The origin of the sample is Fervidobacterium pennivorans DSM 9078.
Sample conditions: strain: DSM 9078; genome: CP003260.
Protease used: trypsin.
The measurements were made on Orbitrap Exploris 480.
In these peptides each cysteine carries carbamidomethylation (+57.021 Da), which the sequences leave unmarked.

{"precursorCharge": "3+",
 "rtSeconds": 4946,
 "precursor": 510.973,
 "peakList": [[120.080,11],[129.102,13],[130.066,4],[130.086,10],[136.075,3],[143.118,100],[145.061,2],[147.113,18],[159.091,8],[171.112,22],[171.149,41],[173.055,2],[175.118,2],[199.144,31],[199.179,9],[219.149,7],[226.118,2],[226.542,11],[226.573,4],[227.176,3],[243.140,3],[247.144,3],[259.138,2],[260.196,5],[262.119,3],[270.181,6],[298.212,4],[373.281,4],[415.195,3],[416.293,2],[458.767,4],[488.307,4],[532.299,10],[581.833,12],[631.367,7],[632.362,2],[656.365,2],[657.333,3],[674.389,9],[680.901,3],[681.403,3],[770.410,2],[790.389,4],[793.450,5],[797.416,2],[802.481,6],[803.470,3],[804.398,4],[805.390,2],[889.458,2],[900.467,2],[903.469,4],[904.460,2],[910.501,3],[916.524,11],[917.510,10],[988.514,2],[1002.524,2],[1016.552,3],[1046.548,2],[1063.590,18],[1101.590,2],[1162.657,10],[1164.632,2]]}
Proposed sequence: GIVVVFNKWDLIK
Estimated confidence: confident, 99%
Mods: none
Chemical formula: C75H119N17O17
Backbone bonds with an ion: 11 of 12
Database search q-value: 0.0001
Source protein: GTPase Der (der, H9UEJ0)
Residues: 325-337
Species: Fervidobacterium pennivorans
Observed mass: 1529.897 Da
Residues whose order the peaks leave open: G1-I2
Peak assignments:
immonium F: 120.08
y1-18: 129.10
y1-17: 130.09
a2: 143.12
y1: 147.11
immonium W: 159.09
b2: 171.11
int(VV-28): 171.15
int(VV): 199.14
int(LI-28): 199.18
int(VF-28): 219.15
int(LI): 227.18
int(VF): 247.14
y2: 260.20
int(FN): 262.12
b3: 270.18
int(VVV): 298.21
y3: 373.28
int(WDL): 415.20
y7^2: 458.77
y4: 488.31
y8^2: 532.30
y9^2: 581.83
y10^2: 631.37
y5: 674.39
y11^2: 680.90
y11^2 13C: 681.40
y6: 802.48
y7: 916.52
y8: 1063.59
y9: 1162.66